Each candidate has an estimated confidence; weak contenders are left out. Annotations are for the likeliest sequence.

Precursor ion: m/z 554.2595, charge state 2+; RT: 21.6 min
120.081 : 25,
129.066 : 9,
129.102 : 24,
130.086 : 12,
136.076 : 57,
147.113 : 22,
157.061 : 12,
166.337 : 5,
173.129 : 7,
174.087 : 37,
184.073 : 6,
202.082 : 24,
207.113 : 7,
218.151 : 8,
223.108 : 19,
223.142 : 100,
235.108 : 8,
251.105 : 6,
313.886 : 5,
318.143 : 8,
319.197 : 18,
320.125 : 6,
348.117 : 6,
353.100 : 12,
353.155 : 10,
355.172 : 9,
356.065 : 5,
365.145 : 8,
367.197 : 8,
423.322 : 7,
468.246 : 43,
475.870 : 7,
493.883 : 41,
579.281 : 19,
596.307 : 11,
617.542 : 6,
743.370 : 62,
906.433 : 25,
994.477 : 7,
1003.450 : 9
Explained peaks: 147.113 y1; 367.197 y3; 468.246 y4; 596.307 y5; 743.370 y6; 906.433 y7; 202.082 b2; 365.145 b3; 129.102 y1-18; 130.086 y1-17; 579.281 y5-17; 184.073 b2-18; 348.117 b3-17; 174.087 a2; 223.108 internal-SY-28; 251.105 internal-SY; 120.081 immonium F; 136.076 immonium Y
Proposed sequence: NSYFQTGYK [99%]
Modifications: none
Molecular formula: C51H70N12O16
Monoisotopic mass: 1106.5033 Da
Mass error: +1.1 ppm
Matched intensity: 57%
Cleavages seen: 6 of 8
Protein's organism: Clostridioides difficile
Termini: one end was not made by the enzyme
Order not fixed by the main ion series: N1-S2, G7-Y8

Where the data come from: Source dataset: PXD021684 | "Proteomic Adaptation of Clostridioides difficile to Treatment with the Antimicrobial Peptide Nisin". The sample was taken from Clostridioides difficile 630. Conditions of this sample: strain: 630Δerm; genotype: wild type; material: cells; medium: brain heart infusion; treatment: none (control, before nisin); time: 0 min; extract: membrane fraction; method: Q Exactive, top10 DDA. Proteins were subjected to digestion with trypsin. Fragmentation was carried out by HCD.